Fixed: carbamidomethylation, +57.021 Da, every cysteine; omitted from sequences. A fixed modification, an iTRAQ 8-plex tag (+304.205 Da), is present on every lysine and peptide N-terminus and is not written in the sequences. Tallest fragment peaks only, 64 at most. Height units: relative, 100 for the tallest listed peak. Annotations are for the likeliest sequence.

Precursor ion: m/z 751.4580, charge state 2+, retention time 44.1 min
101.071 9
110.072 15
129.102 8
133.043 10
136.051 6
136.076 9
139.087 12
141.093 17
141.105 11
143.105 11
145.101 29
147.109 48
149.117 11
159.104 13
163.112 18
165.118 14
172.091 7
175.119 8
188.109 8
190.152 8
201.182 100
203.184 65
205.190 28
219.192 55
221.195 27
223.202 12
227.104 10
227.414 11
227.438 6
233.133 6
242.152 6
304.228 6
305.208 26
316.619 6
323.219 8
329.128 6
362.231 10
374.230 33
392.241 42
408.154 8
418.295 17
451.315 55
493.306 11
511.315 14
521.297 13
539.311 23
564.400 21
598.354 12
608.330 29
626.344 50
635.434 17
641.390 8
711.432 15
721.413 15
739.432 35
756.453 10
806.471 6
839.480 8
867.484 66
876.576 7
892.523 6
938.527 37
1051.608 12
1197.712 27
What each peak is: imm. Q at 101.071 | cleaved tag at 305.208 | b1 at 392.241 | y1 at 451.315 | a2 at 511.315 | b2-H2O at 521.297 | b2 at 539.311 | y2 at 564.400 | a3 at 598.354 | b3-H2O at 608.330 | b3 at 626.344 | y3 at 635.434 | a4 at 711.432 | b4-H2O at 721.413 | b4 at 739.432 | b5 at 867.484 | y5 at 876.576 | b6 at 938.527 | b7 at 1051.608
Suggested sequence: SFSLQALK, 99%
Elemental formula: C55[13C]14H116N16[15N]2O18 | Calculated mass: 1500.9125 Da | Mass error: -7.4 ppm | Bond coverage: 7 of 7 | Measured neutral mass: 1500.901 Da

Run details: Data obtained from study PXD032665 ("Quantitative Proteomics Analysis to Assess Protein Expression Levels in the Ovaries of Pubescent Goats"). The sample analysed here came from Capra hircus. Sample conditions: strain: Anhui white goat; material: ovary; itraq mix: prepubertal and pubertal ovaries. Proteins were subjected to digestion with trypsin. Acquisition was done on Q Exactive HF.